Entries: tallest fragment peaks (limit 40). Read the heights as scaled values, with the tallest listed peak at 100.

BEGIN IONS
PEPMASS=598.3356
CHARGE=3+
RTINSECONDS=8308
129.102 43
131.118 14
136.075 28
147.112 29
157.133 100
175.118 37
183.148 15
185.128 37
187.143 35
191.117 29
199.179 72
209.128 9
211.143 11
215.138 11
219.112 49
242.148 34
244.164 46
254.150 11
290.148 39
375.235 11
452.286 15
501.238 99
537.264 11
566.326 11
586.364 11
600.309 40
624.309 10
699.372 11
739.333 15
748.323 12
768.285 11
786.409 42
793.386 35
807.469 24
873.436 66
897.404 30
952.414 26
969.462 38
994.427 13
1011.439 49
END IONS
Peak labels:
175.118: y1
290.148: y2
501.238: y4
600.309: y5
699.372: y6
786.409: y7
873.436: y8
242.148: b2
452.286: b4
807.469: b7
566.326: int. PLLQN
Peptide: LQPLLQNLSSVVPNDR
Match probability: 0.99
Modified residues: none | Theoretical neutral mass: 1791.9843 Da | From protein: Synchronized import protein 1 (SYO1, Q07395) | Residues: 37-52 | Organism: Saccharomyces cerevisiae | Residues the ladder does not order: L1-Q2, P3-L4, L5-N7, P13-N14

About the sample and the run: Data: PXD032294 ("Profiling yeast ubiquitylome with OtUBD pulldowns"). Sample origin: Saccharomyces cerevisiae. The sample: material: whole cell lysate, affinity pulldown eluate; medium: YPD; time: mid-exponential phase. The peptides come from proteins digested with trypsin. The instrument used was Q Exactive.